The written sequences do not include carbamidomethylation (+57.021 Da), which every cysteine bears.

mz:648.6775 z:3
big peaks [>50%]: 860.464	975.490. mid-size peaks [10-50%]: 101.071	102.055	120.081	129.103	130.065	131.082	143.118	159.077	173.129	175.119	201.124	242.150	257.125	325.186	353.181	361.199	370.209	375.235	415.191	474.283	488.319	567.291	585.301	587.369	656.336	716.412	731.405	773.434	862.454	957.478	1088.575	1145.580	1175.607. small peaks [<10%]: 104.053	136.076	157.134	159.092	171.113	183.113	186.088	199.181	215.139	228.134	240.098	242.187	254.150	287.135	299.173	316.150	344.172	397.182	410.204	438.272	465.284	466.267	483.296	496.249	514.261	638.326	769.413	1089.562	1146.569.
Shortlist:
- SAQGAVAALSLDSGELLWR [firm, 99%]
PTMs: none
Error: -0.3 ppm
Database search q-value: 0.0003
Protein match: ER membrane protein complex subunit 1 (Tb04.5E12.1170, Q57ZY7)
Precursor neutral mass: 1943.011 Da
Marked peaks: 101.071 is immonium Q; 102.055 is immonium E; 131.082 is a2+; 143.118 is int. AV-CO; 159.077 is b2+; 159.092 is immonium W; 171.113 is int. AV; 173.129 is int. LS-CO; 175.119 is y1+; 183.113 is int. LS-H2O; 186.088 is int. QG; 201.124 is int. LS; 228.134 is int. GAV; 242.150 is int. AVA; 257.125 is int. AQG; 287.135 is b3+; 299.173 is int. GAVA; 316.150 is int. SLD; 344.172 is y2-NH3+; 361.199 is y2+; 397.182 is b5-H2O+; 415.191 is b5+; 474.283 is y3+; 496.249 is b6-H2O+; 514.261 is b6+; 567.291 is b7-H2O+; 585.301 is b7+; 587.369 is y4+; 638.326 is b8-H2O+; 656.336 is b8+; 716.412 is y5+; 773.434 is y6+; 860.464 is y7+; 957.478 is y8-H2O+; 975.490 is y8+; 1088.575 is y9+; 1175.607 is y10+

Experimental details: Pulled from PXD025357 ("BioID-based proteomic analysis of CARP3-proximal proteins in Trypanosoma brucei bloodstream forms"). Taxonomy: Trypanosoma brucei. Sample details: material: cells; time: bloodstream form. Enzyme used for proteolysis: trypsin. The peptides were measured on Q Exactive. Processing: isotope clusters collapsed and converted to charge 1; other peaks left as measured.